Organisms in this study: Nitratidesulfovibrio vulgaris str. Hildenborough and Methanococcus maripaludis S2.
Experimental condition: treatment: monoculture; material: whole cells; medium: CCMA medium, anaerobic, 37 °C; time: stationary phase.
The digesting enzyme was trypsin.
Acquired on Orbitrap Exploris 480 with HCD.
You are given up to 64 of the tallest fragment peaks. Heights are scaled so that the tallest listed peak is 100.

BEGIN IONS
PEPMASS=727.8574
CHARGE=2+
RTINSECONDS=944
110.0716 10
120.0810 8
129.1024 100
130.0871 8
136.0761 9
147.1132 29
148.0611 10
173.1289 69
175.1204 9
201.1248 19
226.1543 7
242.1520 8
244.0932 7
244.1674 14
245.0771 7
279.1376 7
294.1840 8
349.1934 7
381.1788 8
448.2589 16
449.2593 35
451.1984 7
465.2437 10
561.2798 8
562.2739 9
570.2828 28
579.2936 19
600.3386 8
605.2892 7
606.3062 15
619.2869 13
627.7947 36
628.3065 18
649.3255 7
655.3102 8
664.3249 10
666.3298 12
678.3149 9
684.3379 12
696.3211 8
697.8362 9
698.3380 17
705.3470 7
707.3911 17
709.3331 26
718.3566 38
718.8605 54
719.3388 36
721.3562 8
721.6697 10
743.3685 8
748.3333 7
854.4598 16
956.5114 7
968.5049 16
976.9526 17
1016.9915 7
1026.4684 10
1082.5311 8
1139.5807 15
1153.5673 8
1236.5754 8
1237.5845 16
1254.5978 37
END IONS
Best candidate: SIDGNNFKNGNFK (firm, 99%)
Modified residues: none
Chemical formula: C63H95N19O21
Share of listed intensity explained: 57%
Bond coverage: 10 of 12
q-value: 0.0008
Specificity: one end was not made by the enzyme
Residues the ladder does not order: G4-N5, G10-N11
Explained peaks: imm F = 120.0810; y1-H2O = 129.1024; y1-NH3 = 130.0871; y1 = 147.1132; a2 = 173.1289; b2 = 201.1248; y2 = 294.1840; y4 = 465.2437; y5-NH3 = 562.2739; y10++ = 570.2828; y5 = 579.2936; y11-NH3++ = 619.2869; y11++ = 627.7947; y12++ = 684.3379; y6 = 707.3911; parent-H2O++ = 718.8605; parent-NH3++ = 719.3388; b7 = 748.3333; y7 = 854.4598; y8 = 968.5049; y10 = 1139.5807; y11-H2O = 1236.5754; y11-NH3 = 1237.5845; y11 = 1254.5978